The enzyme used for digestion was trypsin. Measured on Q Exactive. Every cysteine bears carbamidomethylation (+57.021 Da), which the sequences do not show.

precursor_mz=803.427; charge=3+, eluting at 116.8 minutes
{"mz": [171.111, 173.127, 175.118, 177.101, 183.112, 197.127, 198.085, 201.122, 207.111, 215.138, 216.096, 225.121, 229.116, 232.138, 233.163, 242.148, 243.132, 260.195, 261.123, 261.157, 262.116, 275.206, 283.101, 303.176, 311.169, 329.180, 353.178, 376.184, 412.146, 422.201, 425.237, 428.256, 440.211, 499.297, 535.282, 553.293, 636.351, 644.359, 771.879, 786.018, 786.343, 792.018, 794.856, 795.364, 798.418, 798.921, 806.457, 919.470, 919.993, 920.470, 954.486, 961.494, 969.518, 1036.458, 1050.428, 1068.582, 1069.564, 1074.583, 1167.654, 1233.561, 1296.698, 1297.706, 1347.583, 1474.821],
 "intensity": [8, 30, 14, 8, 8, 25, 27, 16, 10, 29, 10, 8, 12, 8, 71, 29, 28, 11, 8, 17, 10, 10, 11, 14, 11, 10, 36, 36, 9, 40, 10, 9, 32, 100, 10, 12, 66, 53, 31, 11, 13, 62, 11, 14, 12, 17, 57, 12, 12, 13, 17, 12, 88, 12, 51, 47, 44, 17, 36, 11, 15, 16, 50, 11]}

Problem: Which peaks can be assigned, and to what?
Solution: 175.118 = y(1); 232.138 = y(2); 303.176 = y(3); 499.297 = y(5); 636.351 = y(6); 806.457 = y(8); 969.518 = y(9); 1068.582 = y(10); 1167.654 = y(11); 1296.698 = y(12); 798.418 = y(16)++; 919.470 = y(18)++; 243.132 = b(2); 225.121 = b(2)-H2O; 353.178 = b(3)-H2O; 440.211 = b(4)-H2O; 553.293 = b(5)-H2O; 215.138 = a(2); 171.111 = int GI; 173.127 = int SL-CO; 183.112 = int SL-H2O; 197.127 = int PV; 198.085 = int QS-H2O; 201.122 = int SL; 216.096 = int QS; 229.116 = int EV; 242.148 = int LQ; 311.169 = int LQS-H2O; 329.180 = int LQS; 798.921 = y(16)++ isotope; 1297.706 = y(12) isotope

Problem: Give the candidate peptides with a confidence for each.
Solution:
* ELQSLLEGNGAEVVYGIHPVAGR | 99%

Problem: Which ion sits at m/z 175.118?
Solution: mz=175.118; ion=y(1); description=the last residue (R), charge 1+